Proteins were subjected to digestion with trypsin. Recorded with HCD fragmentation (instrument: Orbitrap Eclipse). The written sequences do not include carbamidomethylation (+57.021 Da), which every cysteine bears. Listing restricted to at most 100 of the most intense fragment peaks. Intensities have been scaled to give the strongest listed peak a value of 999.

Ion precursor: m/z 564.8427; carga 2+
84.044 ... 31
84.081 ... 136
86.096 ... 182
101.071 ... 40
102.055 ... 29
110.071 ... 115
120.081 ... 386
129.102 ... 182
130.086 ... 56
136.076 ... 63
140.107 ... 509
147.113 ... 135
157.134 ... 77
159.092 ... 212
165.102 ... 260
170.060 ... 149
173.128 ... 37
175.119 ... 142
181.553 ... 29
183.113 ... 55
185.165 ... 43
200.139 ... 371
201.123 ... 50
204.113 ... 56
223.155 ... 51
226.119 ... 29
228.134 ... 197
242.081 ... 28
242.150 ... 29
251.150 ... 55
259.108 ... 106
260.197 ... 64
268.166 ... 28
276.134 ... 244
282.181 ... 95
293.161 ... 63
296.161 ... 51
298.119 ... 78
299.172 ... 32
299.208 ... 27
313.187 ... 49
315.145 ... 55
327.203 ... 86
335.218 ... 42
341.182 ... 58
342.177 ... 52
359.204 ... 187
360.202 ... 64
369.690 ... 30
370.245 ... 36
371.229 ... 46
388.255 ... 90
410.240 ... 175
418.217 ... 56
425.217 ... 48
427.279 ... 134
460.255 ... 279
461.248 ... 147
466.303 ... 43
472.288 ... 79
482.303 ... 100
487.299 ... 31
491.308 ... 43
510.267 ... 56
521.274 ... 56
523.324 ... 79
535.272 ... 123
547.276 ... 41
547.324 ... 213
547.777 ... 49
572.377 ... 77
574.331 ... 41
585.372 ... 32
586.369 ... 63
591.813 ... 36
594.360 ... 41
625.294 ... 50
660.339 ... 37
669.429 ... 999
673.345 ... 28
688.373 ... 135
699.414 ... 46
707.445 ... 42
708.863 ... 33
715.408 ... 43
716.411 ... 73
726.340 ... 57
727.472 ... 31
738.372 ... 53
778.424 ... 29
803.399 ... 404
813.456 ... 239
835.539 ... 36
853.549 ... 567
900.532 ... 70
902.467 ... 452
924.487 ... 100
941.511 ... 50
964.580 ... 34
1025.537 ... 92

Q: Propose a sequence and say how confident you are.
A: FQK(prop)PK(prop)QLK
Conf.: 90%

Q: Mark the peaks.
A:
y1 147.11
y2 260.20
y3 388.26
y4 572.38
y5 669.43
y5^2+ 335.22
y6 853.55
y6^2+ 427.28
y7^2+ 491.31
b2 276.13
b3 460.26
y1-H2O 129.10
y1-NH3 130.09
y3-H2O 370.25
y3-NH3 371.23
b2-NH3 259.11
int QK(prop)P 410.24
int K(prop)PK(prop) 466.30
int PK(prop)QL 523.32
int QK(prop)PK(prop) 594.36
Q-NH3 immonium 84.04
K-NH3 immonium 84.08
L/I immonium 86.10
Q immonium 101.07
F immonium 120.08

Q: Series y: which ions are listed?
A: y1, y2, y3, y4, y5, y6 and y7.

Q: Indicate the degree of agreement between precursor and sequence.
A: The theoretical value, m/z 564.8424, yields a relative error of +0.5 ppm.

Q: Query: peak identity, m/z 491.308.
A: m/z 491.308, ion y7^2+, the last 7 residues (QKPKQLK), charge 2+.

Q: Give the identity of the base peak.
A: m/z 669.429 is labelled y5, which refers to the last 5 residues (PKQLK), charge 1+.